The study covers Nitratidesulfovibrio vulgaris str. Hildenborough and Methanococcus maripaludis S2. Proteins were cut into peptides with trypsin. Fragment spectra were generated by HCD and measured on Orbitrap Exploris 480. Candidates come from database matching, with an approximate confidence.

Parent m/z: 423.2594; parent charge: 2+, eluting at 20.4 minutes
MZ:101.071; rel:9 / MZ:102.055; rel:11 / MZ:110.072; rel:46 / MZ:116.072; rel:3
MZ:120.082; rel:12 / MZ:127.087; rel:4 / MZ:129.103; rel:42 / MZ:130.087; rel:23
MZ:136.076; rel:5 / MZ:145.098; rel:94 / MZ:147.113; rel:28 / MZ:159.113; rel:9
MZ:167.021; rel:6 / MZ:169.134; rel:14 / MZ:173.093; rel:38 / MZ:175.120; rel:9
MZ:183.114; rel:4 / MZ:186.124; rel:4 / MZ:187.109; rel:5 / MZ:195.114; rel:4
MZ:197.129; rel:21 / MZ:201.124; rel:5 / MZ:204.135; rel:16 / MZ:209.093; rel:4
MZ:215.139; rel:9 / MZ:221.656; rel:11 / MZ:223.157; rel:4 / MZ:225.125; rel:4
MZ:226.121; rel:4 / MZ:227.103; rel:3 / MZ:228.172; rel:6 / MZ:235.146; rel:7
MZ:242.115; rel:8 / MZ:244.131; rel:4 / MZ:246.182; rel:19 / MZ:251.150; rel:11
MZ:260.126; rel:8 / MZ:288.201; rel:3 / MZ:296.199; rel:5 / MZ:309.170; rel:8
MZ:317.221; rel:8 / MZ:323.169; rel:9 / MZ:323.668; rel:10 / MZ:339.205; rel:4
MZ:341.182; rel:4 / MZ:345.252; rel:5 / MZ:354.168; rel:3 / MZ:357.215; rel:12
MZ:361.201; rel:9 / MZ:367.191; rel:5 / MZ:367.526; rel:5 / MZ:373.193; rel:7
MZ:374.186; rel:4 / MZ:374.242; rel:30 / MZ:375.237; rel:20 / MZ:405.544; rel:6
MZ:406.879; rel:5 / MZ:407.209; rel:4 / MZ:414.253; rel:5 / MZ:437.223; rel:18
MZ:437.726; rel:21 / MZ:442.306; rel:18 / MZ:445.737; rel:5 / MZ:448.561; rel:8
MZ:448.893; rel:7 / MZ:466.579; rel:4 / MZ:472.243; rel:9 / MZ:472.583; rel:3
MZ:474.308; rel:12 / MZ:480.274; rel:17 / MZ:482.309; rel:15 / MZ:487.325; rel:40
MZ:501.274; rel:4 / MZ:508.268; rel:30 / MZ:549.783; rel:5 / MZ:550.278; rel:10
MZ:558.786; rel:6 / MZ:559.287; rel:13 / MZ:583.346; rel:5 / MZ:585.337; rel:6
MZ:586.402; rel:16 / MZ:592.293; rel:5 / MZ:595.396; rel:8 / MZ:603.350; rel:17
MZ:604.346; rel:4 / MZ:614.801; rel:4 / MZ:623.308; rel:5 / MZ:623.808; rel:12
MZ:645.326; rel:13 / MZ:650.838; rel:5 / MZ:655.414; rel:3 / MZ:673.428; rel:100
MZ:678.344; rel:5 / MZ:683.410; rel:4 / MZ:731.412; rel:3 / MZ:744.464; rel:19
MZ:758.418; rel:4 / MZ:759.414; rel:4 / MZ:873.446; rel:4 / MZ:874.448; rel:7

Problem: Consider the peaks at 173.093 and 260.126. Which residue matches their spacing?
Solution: The spacing of 87.033 matches serine (S), whose residue mass is 87.032.

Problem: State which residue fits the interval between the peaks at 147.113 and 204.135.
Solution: The separation is 57.022, consistent with glycine (G) at residue mass 57.021.

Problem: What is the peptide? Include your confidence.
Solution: TASVLGLGK, probability 99%

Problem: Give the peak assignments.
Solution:
- y1-H2O, 129.103
- y1-NH3, 130.087
- a2, 145.098
- y1, 147.113
- b2, 173.093
- y2-H2O, 186.124
- y2-NH3, 187.109
- y2, 204.135
- b3-H2O, 242.115
- b3, 260.126
- y3, 317.221
- b4-H2O, 341.182
- y4-NH3, 357.215
- y4, 374.242
- prec-H2O 2+, 414.253
- y5, 487.325
- y7-H2O, 655.414
- y7, 673.428
- y8, 744.464
Likely interfering peptide: RFGFHLDKDEPVVK [z=4] - y2 246.182, y3 345.252, b3 361.201, y4 442.306, b4 508.268, b5 645.326, b6 758.418, b7 873.446